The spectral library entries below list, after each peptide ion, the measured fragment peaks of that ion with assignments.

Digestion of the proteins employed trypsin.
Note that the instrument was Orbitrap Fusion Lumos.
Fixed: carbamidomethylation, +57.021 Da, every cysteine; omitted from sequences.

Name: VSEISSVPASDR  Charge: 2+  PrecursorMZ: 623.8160
  102.055|0.07 <Imm-E>
  129.102|0.03
  136.076|0.02
  141.102|0.03
  147.112|0.03
  157.133|0.07
  159.113|0.05 <a_2>
  169.097|0.12 <b_2-H2O>
  175.119|0.11 <y_1>
  185.129|0.04
  187.107|0.08 <b_2>
  197.128|0.03 <internal-VP>
  199.071|0.06 <internal-SE-H2O>
  201.123|0.03 <internal-IS>
  215.138|0.05
  217.081|0.08 <internal-SE>
  233.128|0.17
  234.144|0.03
  256.129|0.04 <internal-PAS>
  261.123|0.15
  270.144|0.04
  298.139|0.33 <b_3-H2O>
  312.154|0.04 <internal-SEI-H2O>
  316.149|0.16 <b_3>
  323.145|0.02
  330.165|0.04 <internal-SEI>
  360.192|0.05
  369.210|0.02
  381.169|0.02
  385.171|0.02
  399.186|0.03
  401.241|0.04 <a_4>
  401.710|0.02
  417.198|0.03 <internal-SEIS>
  429.232|0.04 <b_4>
  431.228|0.02
  448.216|0.02 <y_4>
  454.190|0.03
  468.211|0.02
  472.200|0.02
  485.233|0.02
  495.253|0.05
  498.256|0.02 <b_5-H2O>
  528.240|0.07 <y_5-NH3>
  545.266|0.78 <y_5>
  567.283|0.09
  585.284|0.02 <b_6-H2O>
  632.311|0.09
  644.335|0.14 <y_6>
  682.320|0.02
  703.350|0.22
  731.366|0.35 <y_7>
  731.510|0.02
  782.381|0.02
  800.386|0.03 <y_8-H2O>
  802.417|0.28
  818.398|1.00 <y_8>
  829.397|0.03
  931.484|0.31 <y_9>
  965.483|0.20
  1044.514|0.03
  1060.521|0.07 <y_10>
  1062.534|0.68
  1147.563|0.07 <y_11>
Confidence: confident, 99%

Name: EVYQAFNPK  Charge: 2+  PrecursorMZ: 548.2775
  101.070|0.05 <Imm-Q>
  102.055|0.03 <a_1>
  108.165|0.02
  110.071|0.02
  120.080|0.04 <Imm-F>
  122.649|0.02
  129.102|0.12 <y_1-H2O>
  136.075|1.00 <Imm-Y>
  147.043|0.05
  147.112|0.11 <y_1>
  156.101|0.04
  181.097|0.17
  183.112|0.27
  201.123|0.77 <a_2>
  211.108|0.10 <b_2-H2O>
  226.155|0.08 <y_2-H2O>
  229.118|0.19 <b_2>
  244.165|0.51 <y_2>
  256.869|0.03
  265.703|0.04
  275.102|0.06
  292.128|0.31 <internal-YQ>
  313.186|0.05
  341.182|0.09 <y_3-NH3>
  343.684|0.07
  344.178|0.04 <y_6-NH3++>
  358.208|0.25 <y_3>
  374.169|0.05 <b_3-H2O>
  375.352|0.03
  488.254|0.04 <y_4-NH3>
  502.234|0.05
  505.275|0.28 <y_4>
  576.312|0.71 <y_5>
  676.523|0.04
  687.347|0.40 <y_6-NH3>
  704.373|0.38 <y_6>
  716.267|0.04
  867.433|0.49 <y_7>
  869.457|0.06
  1048.374|0.04
Confidence: confident, 99%

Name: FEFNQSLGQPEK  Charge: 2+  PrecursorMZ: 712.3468
  101.070|0.03 <Imm-Q>
  102.055|0.07 <Imm-E>
  110.071|0.03
  120.081|0.76 <Imm-F>
  129.102|0.05 <y_1-H2O>
  130.086|0.05 <y_1-NH3>
  147.112|0.13 <y_1>
  186.090|0.07
  199.108|0.10 <internal-PE-CO>
  201.123|0.03 <internal-SL>
  217.098|0.06
  227.102|0.23 <internal-PE>
  231.112|0.04
  234.123|0.03 <internal-FN-CO>
  237.133|0.11
  243.109|0.07 <internal-NQ>
  249.123|0.62 <a_2>
  258.144|0.05 <y_2-H2O>
  262.118|0.11 <internal-FN>
  276.156|0.07 <y_2>
  277.118|0.62 <b_2>
  279.144|0.04
  298.139|0.04
  301.187|0.07
  312.130|0.03
  336.201|0.07
  355.198|0.07 <y_3-H2O>
  373.152|0.08
  373.207|1.00 <y_3>
  386.204|0.03 <internal-QSLG>
  390.176|0.07 <internal-FNQ>
  414.269|0.06
  424.185|0.06 <b_3>
  434.731|0.03 <y_8-H2O++>
  483.248|0.07
  484.242|0.10 <y_4-NH3>
  513.339|0.03
  538.229|0.04 <b_4>
  555.255|0.04
  558.287|0.33 <y_5>
  641.397|0.04
  649.266|0.03 <b_5-NH3>
  652.253|0.03
  666.288|0.03 <b_5>
  671.369|0.20 <y_6>
  681.325|0.04
  738.340|0.06
  754.492|0.05
  758.404|0.46 <y_7>
  775.369|0.03
  809.377|0.09
  868.444|0.03 <y_8-H2O>
  869.435|0.17 <y_8-NH3>
  886.461|0.15 <y_8>
  908.556|0.05
  938.420|0.13
  972.552|0.06
  983.483|0.06 <y_9-NH3>
  1000.501|0.28 <y_9>
  1130.551|0.11 <y_10-NH3>
  1134.653|0.05
  1147.571|0.30 <y_10>
  1198.645|0.12
  1276.620|0.05 <y_11>
Confidence: confident, 99%

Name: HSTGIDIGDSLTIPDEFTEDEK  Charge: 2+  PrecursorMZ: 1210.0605
  109.304|0.03
  110.071|0.23 <Imm-H>
  115.171|0.03
  115.558|0.03
  117.593|0.03
  147.113|0.08 <y_1>
  178.214|0.07
  180.076|0.04
  207.087|0.07 <b_2-H2O>
  213.087|0.07 <internal-PD>
  225.098|0.34 <b_2>
  228.263|0.04
  246.100|0.06
  258.145|0.09 <y_2-H2O>
  276.154|0.13 <y_2>
  308.133|0.06 <b_3-H2O>
  312.531|0.05
  342.128|0.11 <internal-PDE>
  346.129|0.06
  383.167|0.06 <b_4>
  391.182|0.11 <y_3>
  456.211|0.07
  456.864|0.05
  468.257|0.05 <a_5>
  474.221|0.06
  489.191|0.06
  496.251|0.09 <b_5>
  499.106|0.05
  551.298|0.06
  556.695|0.06
  572.224|0.05
  593.263|0.09 <b_6-H2O>
  611.278|0.26 <b_6>
  621.271|0.18 <y_5>
  696.369|0.06 <a_7>
  724.367|0.12 <b_7>
  768.337|0.12 <y_6>
  834.316|0.18
  896.423|0.08 <b_9>
  897.383|0.20 <y_7>
  1091.441|0.09 <y_9-H2O>
  1096.521|0.06 <b_11>
  1109.468|1.00 <y_9>
  1179.556|0.14 <b_12-H2O>
  1197.568|0.07 <b_12>
  1222.541|0.06 <y_10>
  1282.635|0.06
  1292.642|0.13 <b_13-H2O>
  1310.675|0.14 <b_13>
  1527.130|0.06
  1529.569|0.06
  1837.086|0.06
Confidence: confident, 99%